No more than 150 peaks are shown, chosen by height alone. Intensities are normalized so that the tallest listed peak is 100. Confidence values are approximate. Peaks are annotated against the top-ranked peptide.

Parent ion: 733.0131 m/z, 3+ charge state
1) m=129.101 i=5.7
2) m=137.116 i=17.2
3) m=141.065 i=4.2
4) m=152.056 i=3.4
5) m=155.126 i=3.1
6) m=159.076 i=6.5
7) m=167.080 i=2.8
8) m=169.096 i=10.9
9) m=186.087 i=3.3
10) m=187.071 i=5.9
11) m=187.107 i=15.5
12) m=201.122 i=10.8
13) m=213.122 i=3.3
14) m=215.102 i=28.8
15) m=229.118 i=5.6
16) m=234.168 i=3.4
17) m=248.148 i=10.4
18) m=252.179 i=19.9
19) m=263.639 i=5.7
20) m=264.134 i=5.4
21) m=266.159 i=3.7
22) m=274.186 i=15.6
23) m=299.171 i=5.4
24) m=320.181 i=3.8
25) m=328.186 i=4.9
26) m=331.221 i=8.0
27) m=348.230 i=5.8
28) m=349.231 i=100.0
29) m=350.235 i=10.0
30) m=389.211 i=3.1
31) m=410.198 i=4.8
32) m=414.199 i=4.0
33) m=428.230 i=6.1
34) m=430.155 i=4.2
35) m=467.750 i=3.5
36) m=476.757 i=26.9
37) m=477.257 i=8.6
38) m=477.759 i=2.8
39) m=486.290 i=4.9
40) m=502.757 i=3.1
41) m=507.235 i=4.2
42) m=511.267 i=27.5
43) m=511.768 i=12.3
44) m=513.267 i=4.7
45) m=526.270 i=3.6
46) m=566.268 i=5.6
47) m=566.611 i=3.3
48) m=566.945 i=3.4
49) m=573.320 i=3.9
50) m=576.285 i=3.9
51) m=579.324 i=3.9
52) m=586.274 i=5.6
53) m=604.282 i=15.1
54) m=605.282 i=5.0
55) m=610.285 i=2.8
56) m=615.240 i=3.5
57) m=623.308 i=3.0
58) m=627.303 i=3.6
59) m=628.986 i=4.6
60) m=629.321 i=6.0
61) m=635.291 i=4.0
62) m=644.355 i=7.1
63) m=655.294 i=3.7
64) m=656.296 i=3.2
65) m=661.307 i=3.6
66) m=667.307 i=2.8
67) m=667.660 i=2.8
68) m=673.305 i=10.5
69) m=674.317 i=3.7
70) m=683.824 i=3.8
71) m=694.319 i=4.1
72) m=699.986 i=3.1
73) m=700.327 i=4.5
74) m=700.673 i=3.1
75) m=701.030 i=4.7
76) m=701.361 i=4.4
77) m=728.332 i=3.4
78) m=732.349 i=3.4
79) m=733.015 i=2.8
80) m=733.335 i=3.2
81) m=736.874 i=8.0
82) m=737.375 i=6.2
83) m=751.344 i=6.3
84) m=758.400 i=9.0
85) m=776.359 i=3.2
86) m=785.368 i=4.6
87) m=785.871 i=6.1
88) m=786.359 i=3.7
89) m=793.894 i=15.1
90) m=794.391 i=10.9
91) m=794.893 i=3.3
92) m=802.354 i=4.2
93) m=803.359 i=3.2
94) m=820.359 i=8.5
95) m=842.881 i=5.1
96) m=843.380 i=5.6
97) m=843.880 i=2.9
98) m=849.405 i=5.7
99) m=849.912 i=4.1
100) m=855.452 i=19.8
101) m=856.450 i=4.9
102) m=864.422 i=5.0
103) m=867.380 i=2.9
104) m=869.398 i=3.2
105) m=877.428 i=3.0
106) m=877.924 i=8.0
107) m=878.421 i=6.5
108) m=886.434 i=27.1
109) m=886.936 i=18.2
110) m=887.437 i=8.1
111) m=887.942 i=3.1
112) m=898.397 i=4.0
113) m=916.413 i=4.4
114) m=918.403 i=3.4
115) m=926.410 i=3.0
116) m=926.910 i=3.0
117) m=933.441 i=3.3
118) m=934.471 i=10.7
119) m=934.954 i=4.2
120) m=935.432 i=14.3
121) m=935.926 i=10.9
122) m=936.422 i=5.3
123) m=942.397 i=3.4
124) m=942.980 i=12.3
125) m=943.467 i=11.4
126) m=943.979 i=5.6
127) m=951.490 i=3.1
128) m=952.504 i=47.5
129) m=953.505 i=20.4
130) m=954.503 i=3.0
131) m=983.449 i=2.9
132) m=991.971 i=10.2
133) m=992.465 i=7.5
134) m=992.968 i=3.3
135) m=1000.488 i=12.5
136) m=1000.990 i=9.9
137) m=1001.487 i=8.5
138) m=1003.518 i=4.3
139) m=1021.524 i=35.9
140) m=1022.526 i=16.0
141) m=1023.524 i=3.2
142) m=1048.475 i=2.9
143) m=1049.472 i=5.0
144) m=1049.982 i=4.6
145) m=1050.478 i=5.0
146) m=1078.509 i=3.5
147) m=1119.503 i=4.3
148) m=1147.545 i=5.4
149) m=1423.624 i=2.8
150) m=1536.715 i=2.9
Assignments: 137.12 (y1-H2O), 141.07 (int(AS-H2O)), 155.13 (y1), 159.08 (int(AS)), 186.09 (int(GQ)), 187.07 (int(GE)), 187.11 (a2), 201.12 (int(DL-CO)), 215.10 (b2), 229.12 (int(DL)), 234.17 (y2-H2O), 248.15 (int(EK[+8.0142]-H2O)), 252.18 (y2), 266.16 (int(EK[+8.0142])), 299.17 (int(LGQ)), 328.19 (b3), 331.22 (y3-H2O), 349.23 (y3), 350.24 (y3+i), 414.20 (int(DLGQ)), 428.23 (y8(2+)), 430.16 (int(NGEE)), 467.75 (y9-H2O(2+)), 476.76 (y9(2+)), 477.26 (y9(2+)+i), 477.76 (y9(2+)+2i), 486.29 (y4), 507.24 (int(PNASH)), 511.27 (y10-H3PO4(2+)), 511.77 (y10-H3PO4(2+)+i), 513.27 (b5), 573.32 (y5), 579.32 (y11-H3PO4(2+)), 604.28 (int(PPNASH)), 605.28 (int(PPNASH)+i), 610.29 (b6-NH3), 627.30 (b6), 644.36 (y6), 667.31 (b7-NH3), 683.82 (y12-H2O(2+)), 699.99 (y19(3+)), 700.33 (y19(3+)+i), 700.67 (y19(3+)+2i), 733.02 (p(3+)), 736.87 (y14-H3PO4(2+)), 737.38 (y14-H3PO4(2+)+i), 758.40 (y7), 793.89 (y15-H3PO4(2+)), 794.39 (y15-H3PO4(2+)+i), 794.89 (y15-H3PO4(2+)+2i), 842.88 (y15(2+)), 843.38 (y15(2+)+i), 843.88 (y15(2+)+2i), 855.45 (y8), 856.45 (y8+i), 886.43 (y17-H3PO4(2+)), 886.94 (y17-H3PO4(2+)+i), 887.44 (y17-H3PO4(2+)+2i), 887.94 (y17-H3PO4(2+)+3i), 898.40 (y16-NH3(2+)), 926.41 (y17-H2O(2+)), 926.91 (y17-H2O(2+)+i), 935.43 (y17(2+)), 935.93 (y17(2+)+i), 936.42 (y17(2+)+2i), 942.98 (y18-H3PO4(2+)), 943.47 (y18-H3PO4(2+)+i), 943.98 (y18-H3PO4(2+)+2i), 952.50 (y9), 953.51 (y9+i), 954.50 (y9+2i), 983.45 (y18-NH3(2+)), 991.97 (y18(2+)), 992.47 (y18(2+)+i), 992.97 (y18(2+)+2i), 1000.49 (y19-H3PO4(2+)), 1000.99 (y19-H3PO4(2+)+i), 1001.49 (y19-H3PO4(2+)+2i), 1021.52 (y10-H3PO4), 1022.53 (y10-H3PO4+i), 1023.52 (y10-H3PO4+2i), 1049.47 (y19(2+)), 1049.98 (y19(2+)+i), 1050.48 (y19(2+)+2i), 1119.50 (y10), 1147.55 (b11-H3PO4)
Rank 1: VDLGQNGEEK[+8.0142]S[+79.9663]PPNASHPPK[+8.0142]
Confidence: 0.99
Modifications: a heavy SILAC label on K10, phosphorylation on S11 and a heavy SILAC label on K20; Formula: C77[13C]12H142N23[15N]4O35P; Precursor mass error: -0.4 ppm; Organism: Homo sapiens; Order not fixed by the main ion series: G4-Q5, G7-K10

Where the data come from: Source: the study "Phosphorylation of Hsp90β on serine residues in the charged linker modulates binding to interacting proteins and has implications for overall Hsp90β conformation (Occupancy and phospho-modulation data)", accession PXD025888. Source species: Homo sapiens. For these measurements the instrument was Orbitrap Fusion.